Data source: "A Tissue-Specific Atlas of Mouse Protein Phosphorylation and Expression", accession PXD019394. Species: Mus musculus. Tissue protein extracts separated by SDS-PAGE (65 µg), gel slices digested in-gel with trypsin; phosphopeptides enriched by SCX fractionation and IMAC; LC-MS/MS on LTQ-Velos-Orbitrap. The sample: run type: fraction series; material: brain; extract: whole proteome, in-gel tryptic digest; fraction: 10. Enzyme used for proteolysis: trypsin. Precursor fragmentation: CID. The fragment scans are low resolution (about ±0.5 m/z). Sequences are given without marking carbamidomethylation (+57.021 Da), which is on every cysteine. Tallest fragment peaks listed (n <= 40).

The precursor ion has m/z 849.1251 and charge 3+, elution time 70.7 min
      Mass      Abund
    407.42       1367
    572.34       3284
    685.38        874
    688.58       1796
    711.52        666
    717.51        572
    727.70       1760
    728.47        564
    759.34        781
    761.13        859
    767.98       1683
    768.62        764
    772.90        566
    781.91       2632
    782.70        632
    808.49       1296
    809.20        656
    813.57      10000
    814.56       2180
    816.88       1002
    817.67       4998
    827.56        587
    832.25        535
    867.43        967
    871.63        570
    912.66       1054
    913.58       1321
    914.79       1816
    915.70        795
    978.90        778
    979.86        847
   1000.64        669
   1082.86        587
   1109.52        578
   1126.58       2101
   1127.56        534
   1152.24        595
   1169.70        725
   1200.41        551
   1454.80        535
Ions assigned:
688.58	y12^2+
717.51	b6
759.34	b13^2+
768.62	y20^3+
816.88	b14^2+
913.58	y8
914.79	y16^2+
1000.64	b18^2+
1152.24	y20^2+
1169.70	b10
Call: KIQFTVPLLEPHLDPEAAEQIR at M+1 15%; KIQFTVPLLEPHLDPEAAEQ[+0.9840]IR 15%; KIQ[+0.9840]FTVPLLEPHLDPEAAEQIR 5%; AVLVDLNGTLHIEDAAVPGAQEALK at M+1 5%; none of these 60%
Precursor neutral mass: 2544.353 Da (M+1 peak)